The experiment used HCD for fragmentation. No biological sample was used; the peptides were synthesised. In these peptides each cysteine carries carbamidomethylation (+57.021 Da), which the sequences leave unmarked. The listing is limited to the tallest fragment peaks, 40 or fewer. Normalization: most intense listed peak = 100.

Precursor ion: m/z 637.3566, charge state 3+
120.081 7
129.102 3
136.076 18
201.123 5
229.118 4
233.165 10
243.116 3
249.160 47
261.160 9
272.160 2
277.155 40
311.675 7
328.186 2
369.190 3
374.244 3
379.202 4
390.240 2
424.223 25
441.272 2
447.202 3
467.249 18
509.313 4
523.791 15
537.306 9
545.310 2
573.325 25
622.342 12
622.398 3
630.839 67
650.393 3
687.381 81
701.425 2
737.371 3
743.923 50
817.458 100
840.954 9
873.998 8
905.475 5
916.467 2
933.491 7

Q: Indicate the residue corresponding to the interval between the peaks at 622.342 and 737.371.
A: gap=115.029; residue=aspartate (D); residue mass=115.027

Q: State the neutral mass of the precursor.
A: The value is 1909.048 Da, the product of (m/z − 1.00728) and 3.

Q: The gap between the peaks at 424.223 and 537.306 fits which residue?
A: Difference 113.083, in line with leucine or isoleucine (L/I) (residue mass 113.084).

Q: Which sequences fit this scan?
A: YLFLLDVIPVDGARYR
Match probability: 99%

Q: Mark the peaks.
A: immonium F = 120.081 | immonium Y = 136.076 | int. LD-CO = 201.123 | int. LD = 229.118 | int. LF-CO = 233.165 | a2 = 249.160 | int. LF = 261.160 | b2 = 277.155 | y5^2 = 311.675 | int. LDV = 328.186 | y6^2 = 369.190 | int. LFL = 374.244 | b3 = 424.223 | int. LLDV = 441.272 | y8^2 = 467.249 | a4 = 509.313 | y9^2 = 523.791 | b4 = 537.306 | y14^3 = 545.310 | y10^2 = 573.325 | y5 = 622.342 | a5 = 622.398 | y11^2 = 630.839 | b5 = 650.393 | y12^2 = 687.381 | y6 = 737.371 | y13^2 = 743.923 | y14^2 = 817.458 | y15^2 = 873.998 | y8-NH3 = 916.467 | y8 = 933.491